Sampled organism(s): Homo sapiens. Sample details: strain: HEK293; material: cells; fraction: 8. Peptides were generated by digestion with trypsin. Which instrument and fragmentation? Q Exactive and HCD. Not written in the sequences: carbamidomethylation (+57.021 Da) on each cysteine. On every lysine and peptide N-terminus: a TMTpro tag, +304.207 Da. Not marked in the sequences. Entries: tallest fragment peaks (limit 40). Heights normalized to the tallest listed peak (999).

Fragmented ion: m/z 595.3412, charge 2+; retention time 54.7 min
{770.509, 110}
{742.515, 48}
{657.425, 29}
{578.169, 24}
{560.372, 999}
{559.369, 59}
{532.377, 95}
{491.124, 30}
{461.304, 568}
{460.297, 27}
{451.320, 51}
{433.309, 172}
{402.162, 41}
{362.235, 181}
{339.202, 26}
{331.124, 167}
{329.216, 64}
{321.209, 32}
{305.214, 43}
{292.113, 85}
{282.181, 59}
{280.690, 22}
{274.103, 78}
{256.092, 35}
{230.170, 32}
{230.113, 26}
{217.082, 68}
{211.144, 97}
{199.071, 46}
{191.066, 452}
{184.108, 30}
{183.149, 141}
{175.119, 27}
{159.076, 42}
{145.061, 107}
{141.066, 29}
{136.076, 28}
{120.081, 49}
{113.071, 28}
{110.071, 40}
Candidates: {"GVVPLAGTDG": "99%"}
Modifications: only the fixed ones | Elemental formula: C46[13C]7H89N11[15N]2O17 | Organism: Homo sapiens | Neutral mass: 1188.668 Da | Residues whose order the peaks leave open: A6-G7, D9-G10
Interpreted peaks: internal GT-H2O 141.066 | internal GT 159.076 | internal PL-CO 183.149 | y2 191.066 | internal TD-H2O 199.071 | internal PL 211.144 | internal TD 217.082 | internal AGT 230.113 | y3-H2O 274.103 | internal PLA 282.181 | y3 292.113 | cleaved tag 305.214 | y4-H2O 331.124 | internal PLAG 339.202 | b1 362.235 | y5-H2O 402.162 | a2 433.309 | b2 461.304 | a3 532.377 | b3 560.372 | b4 657.425 | a5 742.515 | b5 770.509